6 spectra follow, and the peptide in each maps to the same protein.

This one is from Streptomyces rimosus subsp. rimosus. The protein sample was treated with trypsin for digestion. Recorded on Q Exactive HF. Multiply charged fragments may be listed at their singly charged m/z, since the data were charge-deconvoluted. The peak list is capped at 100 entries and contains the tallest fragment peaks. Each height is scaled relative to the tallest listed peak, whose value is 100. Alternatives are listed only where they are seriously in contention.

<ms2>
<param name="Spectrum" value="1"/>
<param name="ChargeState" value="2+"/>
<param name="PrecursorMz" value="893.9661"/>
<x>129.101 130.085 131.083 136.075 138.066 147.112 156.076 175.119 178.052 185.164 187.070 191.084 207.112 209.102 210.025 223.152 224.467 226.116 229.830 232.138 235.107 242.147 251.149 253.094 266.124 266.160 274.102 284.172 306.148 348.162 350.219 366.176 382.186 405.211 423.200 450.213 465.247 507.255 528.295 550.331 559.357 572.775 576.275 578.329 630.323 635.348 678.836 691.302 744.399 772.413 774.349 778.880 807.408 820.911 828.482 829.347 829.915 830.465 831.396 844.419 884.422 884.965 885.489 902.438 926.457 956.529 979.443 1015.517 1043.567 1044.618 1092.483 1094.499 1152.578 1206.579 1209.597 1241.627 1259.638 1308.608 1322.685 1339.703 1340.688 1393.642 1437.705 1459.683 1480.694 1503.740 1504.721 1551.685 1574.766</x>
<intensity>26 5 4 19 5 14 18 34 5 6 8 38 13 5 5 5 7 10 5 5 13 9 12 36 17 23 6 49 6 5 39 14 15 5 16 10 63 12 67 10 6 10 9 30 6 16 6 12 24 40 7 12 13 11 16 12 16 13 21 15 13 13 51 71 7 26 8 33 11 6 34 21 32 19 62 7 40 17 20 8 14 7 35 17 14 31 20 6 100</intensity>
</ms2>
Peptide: VLHDLGHIASSEPFHK
Reliability: 99%
Explained peaks: y1-H2O 129.101; y1-NH3 130.085; y1 147.112; a2 185.164; int LH 251.149; int HD 253.094; y2-H2O 266.160; y2 284.172; b3 350.219; int LHD 366.176; int PFH 382.186; int HDLG 423.200; b4 465.247; y4 528.295; a5 550.331; b5 578.329; b12 2+ 630.323; b6 635.348; b13 2+ 678.836; b7 772.413; y14-H2O 2+ 778.880; b15 2+ 820.911; y7 831.396; y15 2+ 844.419; y8-H2O 884.422; parent-H2O 2+ 884.965; b8 885.489; y8 902.438; b9 956.529; y9 1015.517; b10 1043.567; y10 1152.578; y11 1209.597; b12-H2O 1241.627; b12 1259.638; y12 1322.685; y13 1437.705; b14 1503.740; y14 1574.766

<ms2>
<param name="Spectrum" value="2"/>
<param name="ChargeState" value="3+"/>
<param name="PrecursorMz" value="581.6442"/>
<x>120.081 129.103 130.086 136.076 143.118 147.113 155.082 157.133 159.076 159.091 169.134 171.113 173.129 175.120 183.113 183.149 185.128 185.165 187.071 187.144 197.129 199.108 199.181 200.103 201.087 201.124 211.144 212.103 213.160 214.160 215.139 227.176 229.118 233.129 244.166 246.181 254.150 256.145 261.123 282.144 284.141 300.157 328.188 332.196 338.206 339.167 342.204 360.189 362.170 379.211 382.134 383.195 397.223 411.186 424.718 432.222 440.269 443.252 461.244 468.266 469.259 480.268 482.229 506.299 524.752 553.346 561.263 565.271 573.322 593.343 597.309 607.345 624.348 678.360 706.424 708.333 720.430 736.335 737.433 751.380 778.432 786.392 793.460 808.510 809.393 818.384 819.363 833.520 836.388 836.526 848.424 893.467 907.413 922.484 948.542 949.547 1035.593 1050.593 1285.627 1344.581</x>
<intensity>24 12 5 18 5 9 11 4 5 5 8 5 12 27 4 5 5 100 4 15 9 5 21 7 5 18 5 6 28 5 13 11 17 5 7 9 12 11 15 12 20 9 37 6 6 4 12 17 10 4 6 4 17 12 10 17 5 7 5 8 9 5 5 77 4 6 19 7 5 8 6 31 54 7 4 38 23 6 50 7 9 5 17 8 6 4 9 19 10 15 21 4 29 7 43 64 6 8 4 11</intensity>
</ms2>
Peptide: ARPIADLVAQFEAGER
Reliability: 99%
Explained peaks: immonium F 120.081; y1 175.120; int IAD 300.157; int DLV 328.188; y4 432.222; y5 561.263; b6 624.348; y6 708.333; b7 737.433; y7-H2O 818.384; y7-NH3 819.363; y7 836.388; b10 1035.593

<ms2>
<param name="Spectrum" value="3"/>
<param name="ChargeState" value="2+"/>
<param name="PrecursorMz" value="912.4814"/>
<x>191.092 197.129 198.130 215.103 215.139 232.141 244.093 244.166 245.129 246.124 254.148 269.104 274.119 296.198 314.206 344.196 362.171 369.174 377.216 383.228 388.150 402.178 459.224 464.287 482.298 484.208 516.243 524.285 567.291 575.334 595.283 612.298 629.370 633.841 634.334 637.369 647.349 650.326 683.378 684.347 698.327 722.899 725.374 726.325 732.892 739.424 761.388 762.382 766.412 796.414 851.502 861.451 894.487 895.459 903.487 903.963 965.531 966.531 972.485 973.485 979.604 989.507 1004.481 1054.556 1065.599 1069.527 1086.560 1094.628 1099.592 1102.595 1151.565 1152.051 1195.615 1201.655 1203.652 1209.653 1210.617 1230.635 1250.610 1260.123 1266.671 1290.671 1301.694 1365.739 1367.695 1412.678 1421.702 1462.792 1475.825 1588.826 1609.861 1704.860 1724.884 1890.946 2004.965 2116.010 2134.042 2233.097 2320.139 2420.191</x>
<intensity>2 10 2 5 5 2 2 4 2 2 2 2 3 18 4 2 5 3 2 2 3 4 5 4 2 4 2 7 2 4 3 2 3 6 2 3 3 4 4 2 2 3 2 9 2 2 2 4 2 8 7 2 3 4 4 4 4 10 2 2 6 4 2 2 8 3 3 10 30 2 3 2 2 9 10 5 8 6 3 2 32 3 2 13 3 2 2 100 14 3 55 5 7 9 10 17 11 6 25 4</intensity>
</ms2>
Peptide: VDFPVGDDKITIFTTR
Reliability: 99%
Explained peaks: int PV 197.129; int PV 13C 198.130; b2 215.103; int IT 215.139; int FP 245.129; int PVG 254.148; int FPV 344.196; b3 362.171; y3 377.216; b4 459.224; int PVGDD 484.208; y4 524.285; int PVGDDK 612.298; y11 2+ 633.841; y5 637.369; y12 2+ 683.378; y13-H2O 2+ 722.899; y7 851.502; parent-H2O 2+ 903.487; parent-NH3 2+ 903.963; y8 979.604; b10-NH3 1069.527; b10 1086.560; y9 1094.628; y10 1209.653; y11 1266.671; y12 1365.739; y13 1462.792; y14 1609.861; y15 1724.884

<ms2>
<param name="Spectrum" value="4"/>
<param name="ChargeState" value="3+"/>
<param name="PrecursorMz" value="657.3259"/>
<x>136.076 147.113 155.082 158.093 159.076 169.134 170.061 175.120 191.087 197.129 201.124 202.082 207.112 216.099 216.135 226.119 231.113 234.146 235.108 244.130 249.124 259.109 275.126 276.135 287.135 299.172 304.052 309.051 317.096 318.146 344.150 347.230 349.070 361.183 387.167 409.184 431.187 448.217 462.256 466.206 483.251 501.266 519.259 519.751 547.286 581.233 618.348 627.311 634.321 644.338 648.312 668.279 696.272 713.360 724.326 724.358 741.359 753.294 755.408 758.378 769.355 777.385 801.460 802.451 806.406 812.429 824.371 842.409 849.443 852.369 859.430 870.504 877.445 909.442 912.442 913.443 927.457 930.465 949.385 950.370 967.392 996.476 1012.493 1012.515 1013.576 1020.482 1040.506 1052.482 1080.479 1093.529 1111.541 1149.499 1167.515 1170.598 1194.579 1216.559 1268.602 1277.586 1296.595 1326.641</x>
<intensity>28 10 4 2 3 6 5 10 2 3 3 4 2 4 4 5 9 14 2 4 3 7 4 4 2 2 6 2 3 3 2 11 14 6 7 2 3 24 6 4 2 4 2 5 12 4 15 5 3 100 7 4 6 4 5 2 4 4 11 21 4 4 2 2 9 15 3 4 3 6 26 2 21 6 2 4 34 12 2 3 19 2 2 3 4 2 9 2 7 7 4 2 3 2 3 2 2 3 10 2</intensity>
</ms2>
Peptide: DKTGVFTGAYATNPVSGER
Reliability: 99%
Explained peaks: immonium Y 136.076; y1-NH3 158.093; int TG 159.076; int PV-CO 169.134; y1 175.120; int PV 197.129; int AY-CO 207.112; y4-NH3 2+ 216.099; a2 216.135; b2-H2O 226.119; int FT-H2O 231.113; int AY 235.108; b2 244.130; int FT 249.124; y2-NH3 287.135; y3 361.183; y4-NH3 431.187; y4 448.217; b5 501.266; y5 547.286; y6-NH3 627.311; y6 644.338; y7-NH3 741.359; y7 758.378; b8 806.406; y8-NH3 842.409; a9 849.443; y8 859.430; b9 877.445; y9-NH3 913.443; y9 930.465; a10 1012.515; b10 1040.506; y10 1093.529; b11 1111.541; b12-H2O 1194.579; b13 1326.641

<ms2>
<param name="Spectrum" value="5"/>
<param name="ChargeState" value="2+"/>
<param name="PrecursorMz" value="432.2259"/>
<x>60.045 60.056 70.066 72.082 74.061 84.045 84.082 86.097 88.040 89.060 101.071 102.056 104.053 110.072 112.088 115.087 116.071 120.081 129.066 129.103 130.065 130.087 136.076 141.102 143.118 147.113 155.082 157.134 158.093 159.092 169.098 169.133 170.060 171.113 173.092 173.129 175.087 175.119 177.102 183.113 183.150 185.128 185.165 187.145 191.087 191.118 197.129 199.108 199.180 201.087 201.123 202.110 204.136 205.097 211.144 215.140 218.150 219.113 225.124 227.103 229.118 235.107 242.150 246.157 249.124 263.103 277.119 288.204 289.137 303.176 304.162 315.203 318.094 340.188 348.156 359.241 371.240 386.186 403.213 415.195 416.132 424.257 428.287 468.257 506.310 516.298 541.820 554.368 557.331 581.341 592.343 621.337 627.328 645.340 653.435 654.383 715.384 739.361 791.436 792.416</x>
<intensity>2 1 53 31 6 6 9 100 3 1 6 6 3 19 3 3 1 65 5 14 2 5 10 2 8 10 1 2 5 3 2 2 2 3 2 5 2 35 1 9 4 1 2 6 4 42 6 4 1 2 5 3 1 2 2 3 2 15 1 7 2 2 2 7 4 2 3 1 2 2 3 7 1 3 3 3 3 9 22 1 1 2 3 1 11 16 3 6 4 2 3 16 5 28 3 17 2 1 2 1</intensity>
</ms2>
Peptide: AFELPMR
Reliability: 95%
Explained peaks: immonium P 70.066; immonium E-H2O 84.045; immonium L/I 86.097; immonium E 102.056; immonium M 104.053; immonium R-NH3 112.088; immonium F 120.081; y1-NH3 158.093; y1 175.119; int LP-CO 183.150; a2 191.118; int LP 211.144; b2 219.113; int FE-CO 249.124; int FE 277.119; y2-NH3 289.137; int ELP 340.188; b3 348.156; y3-NH3 386.186; y3 403.213; y4 516.298; y5-H2O 627.328; y5 645.340; y6 792.416

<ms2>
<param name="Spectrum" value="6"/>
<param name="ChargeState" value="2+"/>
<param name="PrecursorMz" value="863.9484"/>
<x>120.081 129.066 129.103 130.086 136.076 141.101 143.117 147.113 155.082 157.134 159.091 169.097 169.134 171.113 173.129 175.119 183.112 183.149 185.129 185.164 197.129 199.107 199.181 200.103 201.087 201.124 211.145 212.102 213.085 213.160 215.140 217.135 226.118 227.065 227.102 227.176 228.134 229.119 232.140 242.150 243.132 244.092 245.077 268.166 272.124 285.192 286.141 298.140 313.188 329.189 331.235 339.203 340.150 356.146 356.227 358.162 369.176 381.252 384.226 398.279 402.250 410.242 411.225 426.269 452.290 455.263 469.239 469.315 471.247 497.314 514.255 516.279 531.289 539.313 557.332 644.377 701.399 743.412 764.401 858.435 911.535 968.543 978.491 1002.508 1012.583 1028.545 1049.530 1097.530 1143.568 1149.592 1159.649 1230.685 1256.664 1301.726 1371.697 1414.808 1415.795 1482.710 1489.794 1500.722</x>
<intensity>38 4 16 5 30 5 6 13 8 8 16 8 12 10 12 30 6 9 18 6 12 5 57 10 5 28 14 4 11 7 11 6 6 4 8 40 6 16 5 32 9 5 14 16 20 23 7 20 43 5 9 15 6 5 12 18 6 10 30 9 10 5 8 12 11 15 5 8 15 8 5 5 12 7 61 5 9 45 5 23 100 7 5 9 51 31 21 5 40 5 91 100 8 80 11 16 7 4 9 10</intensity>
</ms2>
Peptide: LLEDLDGLDWPEAIK
Reliability: 99%
Explained peaks: y1-H2O 129.103; y1-NH3 130.086; y1 147.113; immonium W 159.091; a2 199.181; b2 227.176; int LDG 286.141; int PEA 298.140; y3 331.235; int LED-H2O 340.150; int LED 358.162; int PEAI 411.225; b4 471.247; y5-H2O 539.313; y5 557.332; y6 743.412; y7 858.435; y9 1028.545; y10 1143.568; y11 1256.664; y12 1371.697; y13-H2O 1482.710; y13 1500.722

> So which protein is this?
Leucine--tRNA ligase (leuS, A0ABY3Z6D1).

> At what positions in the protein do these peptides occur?
ARPIADLVAQFEAGER (180-195), LLEDLDGLDWPEAIK (275-289), VDFPVGDDKITIFTTR (304-319), DKTGVFTGAYATNPVSGER (389-407), AFELPMR (441-447), VLHDLGHIASSEPFHK (673-688).

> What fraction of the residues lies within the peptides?
That is 89 of 962 residues, so 9%.